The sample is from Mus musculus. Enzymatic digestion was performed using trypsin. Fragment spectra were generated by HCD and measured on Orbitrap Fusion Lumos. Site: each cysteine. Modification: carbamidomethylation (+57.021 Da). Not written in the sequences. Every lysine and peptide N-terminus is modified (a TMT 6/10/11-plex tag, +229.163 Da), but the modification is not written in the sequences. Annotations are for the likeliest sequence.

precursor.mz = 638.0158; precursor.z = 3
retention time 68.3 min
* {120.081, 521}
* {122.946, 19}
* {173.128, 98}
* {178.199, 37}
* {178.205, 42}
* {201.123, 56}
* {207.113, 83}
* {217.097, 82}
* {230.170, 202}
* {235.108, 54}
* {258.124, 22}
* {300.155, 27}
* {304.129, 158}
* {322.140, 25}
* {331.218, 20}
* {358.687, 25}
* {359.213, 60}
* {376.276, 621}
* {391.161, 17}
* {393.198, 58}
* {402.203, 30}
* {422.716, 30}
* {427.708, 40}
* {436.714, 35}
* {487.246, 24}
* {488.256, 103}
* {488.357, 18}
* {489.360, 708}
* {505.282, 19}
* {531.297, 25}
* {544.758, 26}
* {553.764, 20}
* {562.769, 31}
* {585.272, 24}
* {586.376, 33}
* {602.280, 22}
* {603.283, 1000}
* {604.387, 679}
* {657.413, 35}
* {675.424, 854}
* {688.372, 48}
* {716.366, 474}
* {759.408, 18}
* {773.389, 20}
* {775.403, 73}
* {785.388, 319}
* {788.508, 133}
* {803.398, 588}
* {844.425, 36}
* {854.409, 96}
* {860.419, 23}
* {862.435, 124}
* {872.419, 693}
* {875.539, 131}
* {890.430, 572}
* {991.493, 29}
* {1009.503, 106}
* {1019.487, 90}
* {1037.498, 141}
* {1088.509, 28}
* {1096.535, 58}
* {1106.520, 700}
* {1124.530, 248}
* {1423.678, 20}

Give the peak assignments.
376.276 [y1 +K]; 489.360 [y2 +L]; 604.387 [y3 +D]; 675.424 [y4 +A]; 788.508 [y5 +I]; 875.539 [y6 +S]; 359.213 [b1 +E]; 488.256 [b2 +E]; 603.283 [b3 +D]; 716.366 [b4 +L]; 803.398 [b5 +S]; 890.430 [b6 +S]; 1037.498 [b7 +F]; 1124.530 [b8 +S]; 1423.678 [b11 +IAD]; 586.376 [y3-H2O]; 657.413 [y4-H2O]; 585.272 [b3-H2O]; 785.388 [b5-H2O]; 872.419 [b6-H2O]; 1019.487 [b7-H2O]; 1106.520 [b8-H2O]; 331.218 [a1]; 688.372 [a4]; 775.403 [a5]; 862.435 [a6]; 1009.503 [a7]; 1096.535 [a8]; 173.128 [int(LS-CO)]; 201.123 [int(LS)]; 207.113 [int(SF-CO)]; 217.097 [int(SF-H2O)]; 235.108 [int(SF)]; 300.155 [int(IAD)]; 304.129 [int(SSF-H2O)]; 322.140 [int(SSF)]; 120.081 [F immonium]; 230.170 [whole tag]

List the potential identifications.
1) EEDLSSFSIADLK, 0.99

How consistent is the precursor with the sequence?
The calculated m/z equals 638.0154; accordingly, the error equals +0.7 ppm.

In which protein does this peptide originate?
Leukotriene A-4 hydrolase (Lta4h, P24527), residues 481 to 493.

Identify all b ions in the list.
b1, b2, b3, b4, b5, b6, b7, b8 and b11.